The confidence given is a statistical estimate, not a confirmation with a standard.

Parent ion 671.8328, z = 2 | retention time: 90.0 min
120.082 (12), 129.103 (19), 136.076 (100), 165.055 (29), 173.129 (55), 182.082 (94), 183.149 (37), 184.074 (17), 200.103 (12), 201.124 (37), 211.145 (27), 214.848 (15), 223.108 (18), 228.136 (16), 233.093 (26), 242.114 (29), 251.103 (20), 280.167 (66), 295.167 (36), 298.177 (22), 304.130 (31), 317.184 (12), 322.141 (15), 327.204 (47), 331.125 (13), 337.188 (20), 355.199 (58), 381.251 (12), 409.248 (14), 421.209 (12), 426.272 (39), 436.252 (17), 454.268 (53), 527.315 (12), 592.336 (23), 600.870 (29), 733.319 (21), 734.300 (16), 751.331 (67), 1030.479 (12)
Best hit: YSAVDTNPLSLY (very high)
Theoretical neutral mass: 1341.6452 Da
Backbone bonds with an ion: 6 of 11
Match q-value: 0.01
Organism: Homo sapiens
Precursor neutral mass: 1341.651 Da
Order not fixed by the main ion series: Y1-S2, D5-N7, P8-S10
Matched peaks:
120.082 12 unassigned
129.103 19 unassigned
136.076 100 immonium Y
165.055 29 unassigned
173.129 55 internal-LS-CO
182.082 94 y1
183.149 37 internal-PL-CO
184.074 17 unassigned
200.103 12 unassigned
201.124 37 internal-LS
211.145 27 internal-PL
214.848 15 unassigned
223.108 18 a2
228.136 16 unassigned
233.093 26 b2-H2O
242.114 29 unassigned
251.103 20 b2
280.167 66 internal-PLS-H2O
295.167 36 y2
298.177 22 internal-PLS
304.130 31 b3-H2O
317.184 12 unassigned
322.141 15 b3
327.204 47 unassigned
331.125 13 internal-DTN
337.188 20 unassigned
355.199 58 unassigned
381.251 12 unassigned
409.248 14 unassigned
421.209 12 b4
426.272 39 unassigned
436.252 17 unassigned
454.268 53 unassigned
527.315 12 unassigned
592.336 23 y5
600.870 29 unassigned
733.319 21 b7-H2O
734.300 16 b7-NH3
751.331 67 b7
1030.479 12 b10-H2O

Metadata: The material is from Homo sapiens. The sample: extract: MHC class I immunoprecipitated peptides. The peptides were not produced by a protease digestion step. The experiment used orbitrap as its mass spectrometer.